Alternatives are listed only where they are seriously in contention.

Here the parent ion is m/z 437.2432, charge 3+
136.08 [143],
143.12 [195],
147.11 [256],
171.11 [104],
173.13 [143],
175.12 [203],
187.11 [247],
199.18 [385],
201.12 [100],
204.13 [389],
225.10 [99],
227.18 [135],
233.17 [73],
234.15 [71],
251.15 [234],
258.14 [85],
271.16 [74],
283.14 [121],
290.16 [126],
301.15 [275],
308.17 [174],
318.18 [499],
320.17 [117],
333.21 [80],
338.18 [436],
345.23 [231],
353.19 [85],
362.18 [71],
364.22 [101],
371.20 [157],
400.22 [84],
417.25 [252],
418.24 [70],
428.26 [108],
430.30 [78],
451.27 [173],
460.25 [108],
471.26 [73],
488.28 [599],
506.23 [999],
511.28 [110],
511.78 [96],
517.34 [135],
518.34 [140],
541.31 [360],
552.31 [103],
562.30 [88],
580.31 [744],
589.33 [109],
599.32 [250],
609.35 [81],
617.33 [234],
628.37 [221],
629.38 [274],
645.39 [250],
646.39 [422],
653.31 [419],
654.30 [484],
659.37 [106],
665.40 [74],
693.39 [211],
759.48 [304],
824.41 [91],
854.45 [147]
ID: SLHLELEAVNGK
Probability correct: 0.99
Mods: none | Theoretical neutral mass: 1308.7038 Da | Mass error: +3.1 ppm | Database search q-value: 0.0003 | Measured neutral mass: 1308.708 Da
What each peak is: y_1 147.11; y_2 204.13; y_3 318.18; y_4 417.25; y_5 488.28; y_6 617.33; b_2 201.12; b_3 338.18; b_4 451.27; b_5 580.31; b_6 693.39; y_2-NH3 187.11; y_3-NH3 301.15; y_4-NH3 400.22; y_5-NH3 471.26; y_6-H2O 599.32; b_3-H2O 320.17; b_5-H2O 562.30; a_2 173.13; a_5 552.31; a_6 665.40
Likely co-fragmented peptide: RFSDFLGLHSK/3 at m/z 436.23, with y_2 234.15; y_3 371.20; b_4 506.23; y_5 541.31; b_5 653.31

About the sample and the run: Sample: Mus musculus. For digestion, trypsin was used. Acquisition details: instrument Orbitrap Exploris 480, fragmentation HCD.